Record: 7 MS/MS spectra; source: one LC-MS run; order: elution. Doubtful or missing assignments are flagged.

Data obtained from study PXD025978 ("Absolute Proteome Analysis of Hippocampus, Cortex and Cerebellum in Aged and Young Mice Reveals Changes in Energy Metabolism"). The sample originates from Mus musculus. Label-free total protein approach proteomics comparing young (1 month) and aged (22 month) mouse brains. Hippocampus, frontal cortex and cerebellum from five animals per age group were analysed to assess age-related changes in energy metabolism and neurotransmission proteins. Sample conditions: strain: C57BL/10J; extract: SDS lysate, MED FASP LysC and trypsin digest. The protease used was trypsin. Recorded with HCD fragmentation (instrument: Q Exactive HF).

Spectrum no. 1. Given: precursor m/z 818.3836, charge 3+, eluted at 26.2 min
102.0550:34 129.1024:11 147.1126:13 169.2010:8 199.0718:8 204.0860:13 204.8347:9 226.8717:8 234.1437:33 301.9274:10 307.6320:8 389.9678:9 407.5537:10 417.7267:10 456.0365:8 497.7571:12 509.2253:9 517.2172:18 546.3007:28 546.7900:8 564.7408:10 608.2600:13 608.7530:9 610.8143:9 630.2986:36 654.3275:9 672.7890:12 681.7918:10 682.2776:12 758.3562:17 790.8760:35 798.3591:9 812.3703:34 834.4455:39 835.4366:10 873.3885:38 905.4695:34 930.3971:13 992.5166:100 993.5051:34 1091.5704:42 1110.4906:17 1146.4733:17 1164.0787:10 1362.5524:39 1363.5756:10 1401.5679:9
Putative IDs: {"RCQEIQN[Deamidated]GSESEVSASQRTQSK": "almost certain"}
Elemental formula: C95H161N33O41S
Theoretical neutral mass: 2452.1248 Da
Source protein: Protein SGT1 homolog (Sugt1, Q9CX34)
Taxon: Mus musculus
Assignments:
- imm. E, 102.0550
- y1-H2O, 129.1024
- y1, 147.1126
- y2, 234.1437
- y7²⁺, 417.7267
- b9²⁺, 509.2253
- b4, 517.2172
- y10²⁺, 546.3007
- b10-H2O²⁺, 564.7408
- b11-H2O²⁺, 608.2600
- b11-NH3²⁺, 608.7530
- y11²⁺, 610.8143
- b5, 630.2986
- y12²⁺, 654.3275
- b12-H2O²⁺, 672.7890
- b12²⁺, 681.7918
- b6, 758.3562
- y15²⁺, 790.8760
- p-H2O³⁺, 812.3703
- y7, 834.4455
- b7, 873.3885
- y8, 905.4695
- b8, 930.3971
- y9, 992.5166
- y10, 1091.5704
- b20²⁺, 1110.4906
- b10, 1146.4733
- b12, 1362.5524

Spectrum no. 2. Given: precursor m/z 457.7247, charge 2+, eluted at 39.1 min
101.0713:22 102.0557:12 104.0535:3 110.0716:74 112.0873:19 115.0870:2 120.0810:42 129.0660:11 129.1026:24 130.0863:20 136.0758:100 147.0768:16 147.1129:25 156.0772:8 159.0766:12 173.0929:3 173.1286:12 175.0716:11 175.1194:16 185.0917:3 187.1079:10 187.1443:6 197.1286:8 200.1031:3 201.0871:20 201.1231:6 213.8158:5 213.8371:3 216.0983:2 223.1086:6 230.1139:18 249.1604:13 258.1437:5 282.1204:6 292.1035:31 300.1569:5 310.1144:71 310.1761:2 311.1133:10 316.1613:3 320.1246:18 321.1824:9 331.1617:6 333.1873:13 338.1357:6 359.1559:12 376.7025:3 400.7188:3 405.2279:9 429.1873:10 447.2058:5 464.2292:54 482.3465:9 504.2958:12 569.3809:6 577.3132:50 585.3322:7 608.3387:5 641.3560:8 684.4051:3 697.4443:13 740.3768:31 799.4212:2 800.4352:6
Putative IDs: {"SSYLMSAR": "almost certain"}
Elemental formula: C38H63N11O13S
Theoretical neutral mass: 913.4328 Da
Source protein: Neurofilament light polypeptide (Nefl, P08551)
Taxon: Mus musculus
Cleavage: one end was not made by the enzyme
Assignments:
- imm. M, 104.0535
- imm. R-NH3, 112.0873
- imm. Y, 136.0758
- a2, 147.0768
- b2, 175.0716
- y1, 175.1194
- y3-NH3, 316.1613
- b3-H2O, 320.1246
- y3, 333.1873
- b3, 338.1357
- y4-NH3, 447.2058
- y4, 464.2292
- y5, 577.3132
- y6, 740.3768

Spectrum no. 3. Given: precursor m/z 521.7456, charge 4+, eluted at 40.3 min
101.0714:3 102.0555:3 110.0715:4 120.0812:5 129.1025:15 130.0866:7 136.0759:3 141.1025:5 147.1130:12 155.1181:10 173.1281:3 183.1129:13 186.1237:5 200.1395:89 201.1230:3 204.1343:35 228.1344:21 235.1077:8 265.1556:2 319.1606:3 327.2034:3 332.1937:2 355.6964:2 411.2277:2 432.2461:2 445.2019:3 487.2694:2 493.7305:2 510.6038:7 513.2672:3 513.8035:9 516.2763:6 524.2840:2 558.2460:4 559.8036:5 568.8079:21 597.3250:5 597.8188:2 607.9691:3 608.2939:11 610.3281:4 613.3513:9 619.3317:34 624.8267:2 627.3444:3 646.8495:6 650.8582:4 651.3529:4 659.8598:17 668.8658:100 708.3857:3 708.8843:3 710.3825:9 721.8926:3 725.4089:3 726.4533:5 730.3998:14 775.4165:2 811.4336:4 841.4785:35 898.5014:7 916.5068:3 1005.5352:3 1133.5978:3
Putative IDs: {"HIWHGEEPEPLESHEEK isolated at M+1": "less likely", "SLSLDRSTWDM[Oxidation]DSELANK": "less likely"}
The fragments do not clearly separate these candidates.
Assignments for the first candidate:
- imm. E, 102.0555
- imm. H, 110.0715
- y1-H2O, 129.1025
- y1-NH3, 130.0866
- y1, 147.1130
- b7²⁺, 445.2019
- b8²⁺, 493.7305
- b9²⁺, 558.2460

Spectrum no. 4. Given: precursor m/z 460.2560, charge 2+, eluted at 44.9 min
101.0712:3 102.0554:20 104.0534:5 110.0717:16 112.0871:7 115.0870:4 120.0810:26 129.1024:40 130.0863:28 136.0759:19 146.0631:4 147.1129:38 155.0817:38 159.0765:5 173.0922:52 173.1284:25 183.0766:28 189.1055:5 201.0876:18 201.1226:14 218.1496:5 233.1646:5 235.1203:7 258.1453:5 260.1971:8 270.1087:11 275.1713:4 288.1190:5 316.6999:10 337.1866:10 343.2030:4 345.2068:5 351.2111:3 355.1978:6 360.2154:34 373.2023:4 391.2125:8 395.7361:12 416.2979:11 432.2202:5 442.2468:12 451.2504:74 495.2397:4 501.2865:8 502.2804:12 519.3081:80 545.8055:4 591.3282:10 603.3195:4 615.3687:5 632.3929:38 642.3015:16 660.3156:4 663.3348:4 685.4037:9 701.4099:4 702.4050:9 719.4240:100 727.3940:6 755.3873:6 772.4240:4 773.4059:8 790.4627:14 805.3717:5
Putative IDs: {"EASLCRIK": "almost certain"}
Elemental formula: C38H70N12O12S
Theoretical neutral mass: 918.4957 Da
Source protein: Guanine nucleotide-binding protein G(I)/G(S)/G(O) subunit gamma-3 (Gng3, P63216)
Taxon: Mus musculus
Cleavage: one end was not made by the enzyme
Assignments:
- a1, 102.0554
- imm. R-NH3, 112.0871
- y1-H2O, 129.1024
- y1-NH3, 130.0863
- y1, 147.1129
- int(AS), 159.0765
- a2, 173.0922
- int(SL-CO), 173.1284
- b2-H2O, 183.0766
- b2, 201.0876
- int(SL), 201.1226
- y2, 260.1971
- b3-H2O, 270.1087
- b3, 288.1190
- y5²⁺, 316.6999
- y6-H2O²⁺, 351.2111
- y6²⁺, 360.2154
- int(LCR), 373.2023
- y7²⁺, 395.7361
- y3, 416.2979
- p-H2O²⁺, 451.2504
- y4-NH3, 502.2804
- y4, 519.3081
- y5-NH3, 615.3687
- y5, 632.3929
- b6-H2O, 642.3015
- b6, 660.3156
- y6-H2O, 701.4099
- y6-NH3, 702.4050
- y6, 719.4240
- b7-H2O, 755.3873
- b7, 773.4059
- y7, 790.4627

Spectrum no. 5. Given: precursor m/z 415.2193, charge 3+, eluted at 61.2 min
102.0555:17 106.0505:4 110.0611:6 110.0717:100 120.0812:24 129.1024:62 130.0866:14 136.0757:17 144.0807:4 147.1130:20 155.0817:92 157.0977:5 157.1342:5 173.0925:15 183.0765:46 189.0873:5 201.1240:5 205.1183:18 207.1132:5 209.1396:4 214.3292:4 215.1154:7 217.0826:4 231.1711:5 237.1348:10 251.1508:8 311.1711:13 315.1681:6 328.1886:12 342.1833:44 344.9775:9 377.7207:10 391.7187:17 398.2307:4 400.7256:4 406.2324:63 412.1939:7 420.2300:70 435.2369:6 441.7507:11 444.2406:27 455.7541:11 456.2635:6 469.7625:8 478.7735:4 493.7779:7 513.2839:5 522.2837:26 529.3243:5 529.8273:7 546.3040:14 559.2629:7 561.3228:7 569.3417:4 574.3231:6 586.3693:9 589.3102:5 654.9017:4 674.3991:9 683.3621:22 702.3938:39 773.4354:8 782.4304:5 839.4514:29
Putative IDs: {"EAGVERFIHVS": "almost certain"}
Elemental formula: C55H86N16O17
Theoretical neutral mass: 1242.6357 Da
Source protein: NADH dehydrogenase [ubiquinone] 1 alpha subcomplex subunit 9, mitochondrial (Ndufa9, Q9DC69)
Taxon: Mus musculus
Cleavage: one end was not made by the enzyme
Assignments:
- a1, 102.0555
- y1, 106.0505
- imm. H, 110.0717
- imm. F, 120.0812
- a2, 173.0925
- b2-H2O, 183.0765
- y2, 205.1183
- y3, 342.1833
- y7-H2O²⁺, 435.2369
- y7²⁺, 444.2406
- y8²⁺, 493.7779
- y9-H2O²⁺, 513.2839
- y9²⁺, 522.2837
- int(ERFI), 546.3040

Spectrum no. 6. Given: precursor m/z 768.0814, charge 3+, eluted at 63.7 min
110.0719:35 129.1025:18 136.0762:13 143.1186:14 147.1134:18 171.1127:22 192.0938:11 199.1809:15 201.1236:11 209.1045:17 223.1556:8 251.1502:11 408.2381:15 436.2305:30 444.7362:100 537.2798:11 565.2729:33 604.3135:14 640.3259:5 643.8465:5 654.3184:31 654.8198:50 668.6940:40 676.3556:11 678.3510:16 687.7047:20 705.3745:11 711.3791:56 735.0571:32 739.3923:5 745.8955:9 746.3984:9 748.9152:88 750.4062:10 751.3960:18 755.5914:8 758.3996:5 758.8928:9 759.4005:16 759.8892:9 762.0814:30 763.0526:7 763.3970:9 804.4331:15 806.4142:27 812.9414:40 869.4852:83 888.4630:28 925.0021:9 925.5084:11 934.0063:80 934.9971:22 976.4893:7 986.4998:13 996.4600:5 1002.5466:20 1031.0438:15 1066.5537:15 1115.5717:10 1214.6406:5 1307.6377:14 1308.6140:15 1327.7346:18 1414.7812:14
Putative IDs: {"VAAGHELQPLAIVDQRPSSRAS": "highly likely"}
Elemental formula: C98H164N32O32
Theoretical neutral mass: 2301.2189 Da
Source protein: Gap junction alpha-1 protein (Gja1, P23242)
Taxon: Mus musculus
Cleavage: one end was not made by the enzyme
Assignments:
- imm. H, 110.0719
- a2, 143.1186
- b2, 171.1127
- a5, 408.2381
- b5, 436.2305
- y8²⁺, 444.7362
- a6, 537.2798
- b6, 565.2729
- y6, 604.3135
- y12²⁺, 643.8465
- b7, 678.3510
- y19³⁺, 687.7047
- y20³⁺, 711.3791
- y21³⁺, 735.0571
- y14²⁺, 748.9152
- p-H2O³⁺, 762.0814
- b15-NH3²⁺, 763.3970
- y15-NH3²⁺, 804.4331
- b8, 806.4142
- y15²⁺, 812.9414
- y16²⁺, 869.4852
- y8, 888.4630
- y17-H2O²⁺, 925.0021
- y17-H2O²⁺+i, 925.5084
- y17²⁺, 934.0063
- y18²⁺, 1002.5466
- y19²⁺, 1031.0438
- y20²⁺, 1066.5537
- b14, 1414.7812

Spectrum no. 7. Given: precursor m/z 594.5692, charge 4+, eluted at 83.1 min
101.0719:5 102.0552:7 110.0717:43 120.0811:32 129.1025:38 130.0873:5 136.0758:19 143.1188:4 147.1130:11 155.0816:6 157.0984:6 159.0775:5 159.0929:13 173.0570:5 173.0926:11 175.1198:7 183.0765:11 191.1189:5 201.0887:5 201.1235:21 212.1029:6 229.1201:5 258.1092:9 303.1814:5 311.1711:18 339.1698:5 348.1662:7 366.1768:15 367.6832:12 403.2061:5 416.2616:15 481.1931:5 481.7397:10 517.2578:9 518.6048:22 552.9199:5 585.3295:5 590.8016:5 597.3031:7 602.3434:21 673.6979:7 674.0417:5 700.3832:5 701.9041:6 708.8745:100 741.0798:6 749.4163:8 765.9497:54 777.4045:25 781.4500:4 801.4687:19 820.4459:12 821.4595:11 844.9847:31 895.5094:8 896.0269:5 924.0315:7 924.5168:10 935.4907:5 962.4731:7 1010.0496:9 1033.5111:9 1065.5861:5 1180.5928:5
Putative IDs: {"EAGVGN[Deamidated]GTSAPVRLPFSGFRVQK": "highly likely"}
Elemental formula: C105H167N31O32
Theoretical neutral mass: 2374.2393 Da
Source protein: m7GpppX diphosphatase (Dcps, Q9DAR7)
Taxon: Mus musculus
Assignments:
- imm. Q, 101.0719
- a1, 102.0552
- imm. F, 120.0811
- y1-H2O, 129.1025
- y1-NH3, 130.0873
- y1, 147.1130
- a2, 173.0926
- b2-H2O, 183.0765
- b2, 201.0887
- b3, 258.1092
- b4-H2O, 339.1698
- y19³⁺, 673.6979
- y13²⁺, 765.9497
- y14²⁺, 801.4687
- y7, 821.4595
- y15²⁺, 844.9847
- y16²⁺, 895.5094
- y19²⁺, 1010.0496
- y9, 1065.5861